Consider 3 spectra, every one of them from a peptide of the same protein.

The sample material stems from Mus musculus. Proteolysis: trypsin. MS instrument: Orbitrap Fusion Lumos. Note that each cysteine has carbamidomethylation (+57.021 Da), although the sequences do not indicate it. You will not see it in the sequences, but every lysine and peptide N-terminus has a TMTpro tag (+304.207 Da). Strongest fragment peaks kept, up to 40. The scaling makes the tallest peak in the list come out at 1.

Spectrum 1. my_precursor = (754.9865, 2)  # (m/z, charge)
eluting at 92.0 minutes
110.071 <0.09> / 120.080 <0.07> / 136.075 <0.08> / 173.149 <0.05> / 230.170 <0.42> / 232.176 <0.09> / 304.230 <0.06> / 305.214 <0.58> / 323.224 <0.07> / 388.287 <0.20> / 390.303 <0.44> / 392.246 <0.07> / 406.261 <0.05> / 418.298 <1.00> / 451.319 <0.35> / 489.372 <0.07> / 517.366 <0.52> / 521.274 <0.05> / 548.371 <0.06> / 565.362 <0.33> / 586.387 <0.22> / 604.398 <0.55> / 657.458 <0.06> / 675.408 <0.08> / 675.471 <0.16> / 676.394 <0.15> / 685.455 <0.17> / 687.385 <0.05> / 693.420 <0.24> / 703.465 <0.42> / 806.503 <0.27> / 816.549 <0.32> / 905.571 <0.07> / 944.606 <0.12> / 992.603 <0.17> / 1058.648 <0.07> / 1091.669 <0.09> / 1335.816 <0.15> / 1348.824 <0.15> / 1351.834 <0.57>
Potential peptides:
  LVSVLQNK, near certain, 99%
Labelled peaks:
451.319 y1
565.362 y2
693.420 y3
806.503 y4
905.571 y5
992.603 y6
1091.669 y7
418.298 b1
517.366 b2
604.398 b3
703.465 b4
816.549 b5
944.606 b6
1058.648 b7
675.408 y3-H2O
676.394 y3-NH3
586.387 b3-H2O
685.455 b4-H2O
390.303 a1
489.372 a2
675.471 a4
305.214 cleaved tag

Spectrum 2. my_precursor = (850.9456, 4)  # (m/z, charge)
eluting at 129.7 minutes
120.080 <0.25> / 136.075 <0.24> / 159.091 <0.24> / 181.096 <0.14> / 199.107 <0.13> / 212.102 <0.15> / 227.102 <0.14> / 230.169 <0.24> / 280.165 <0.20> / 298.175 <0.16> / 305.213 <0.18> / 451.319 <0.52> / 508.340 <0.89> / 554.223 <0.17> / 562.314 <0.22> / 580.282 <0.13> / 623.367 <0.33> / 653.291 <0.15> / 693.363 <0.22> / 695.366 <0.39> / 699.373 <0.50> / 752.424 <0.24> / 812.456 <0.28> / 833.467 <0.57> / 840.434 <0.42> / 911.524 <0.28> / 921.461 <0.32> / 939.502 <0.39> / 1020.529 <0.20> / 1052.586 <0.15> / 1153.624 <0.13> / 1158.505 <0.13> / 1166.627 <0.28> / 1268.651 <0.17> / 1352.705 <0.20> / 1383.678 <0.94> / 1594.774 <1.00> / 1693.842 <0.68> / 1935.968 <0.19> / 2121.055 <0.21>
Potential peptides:
  DAAHLVNQDDPNVLEIWNLVFIQYNR, near certain, 99%
Labelled peaks:
580.282 y4
693.363 y5
840.434 y6
939.502 y7
1052.586 y8
1166.627 y9
1352.705 y10
562.314 b3
699.373 b4
812.456 b5
911.524 b6
1153.624 b8
1268.651 b9
1383.678 b10
1594.774 b12
1693.842 b13
1935.968 b15
212.102 internal-PN
120.080 F immonium
136.075 Y immonium
159.091 W immonium
305.213 cleaved tag

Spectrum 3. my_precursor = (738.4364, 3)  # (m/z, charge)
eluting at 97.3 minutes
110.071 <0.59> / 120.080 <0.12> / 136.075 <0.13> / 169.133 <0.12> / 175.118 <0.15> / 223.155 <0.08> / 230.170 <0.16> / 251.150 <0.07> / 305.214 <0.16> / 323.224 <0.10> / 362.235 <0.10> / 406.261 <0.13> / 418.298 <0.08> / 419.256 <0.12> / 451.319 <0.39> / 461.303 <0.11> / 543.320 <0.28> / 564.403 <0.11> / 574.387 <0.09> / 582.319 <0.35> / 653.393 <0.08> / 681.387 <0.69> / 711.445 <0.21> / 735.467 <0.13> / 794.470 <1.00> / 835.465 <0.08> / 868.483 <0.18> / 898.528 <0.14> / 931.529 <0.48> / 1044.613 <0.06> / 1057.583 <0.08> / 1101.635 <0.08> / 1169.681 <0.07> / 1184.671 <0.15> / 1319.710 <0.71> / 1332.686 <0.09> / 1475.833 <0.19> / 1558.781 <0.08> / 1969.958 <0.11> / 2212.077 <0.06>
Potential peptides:
  GGYVLHIGTIYGNLK, near certain, 99%
Labelled peaks:
451.319 y1
564.403 y2
735.467 y4
898.528 y5
1169.681 y8
362.235 b1
419.256 b2
582.319 b3
681.387 b4
794.470 b5
931.529 b6
1044.613 b7
1101.635 b8
1184.671 b9-H2O
653.393 a4
223.155 internal-LH-CO
251.150 internal-LH
110.071 H immonium
136.075 Y immonium
305.214 cleaved tag

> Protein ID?
Alanine--tRNA ligase, cytoplasmic (Aars1, Q8BGQ7).

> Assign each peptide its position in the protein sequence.
DAAHLVNQDDPNVLEIWNLVFIQYNR (199-224), LVSVLQNK (247-254), GGYVLHIGTIYGNLK (570-584).

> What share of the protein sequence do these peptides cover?
49 of 968 residues covered (5%).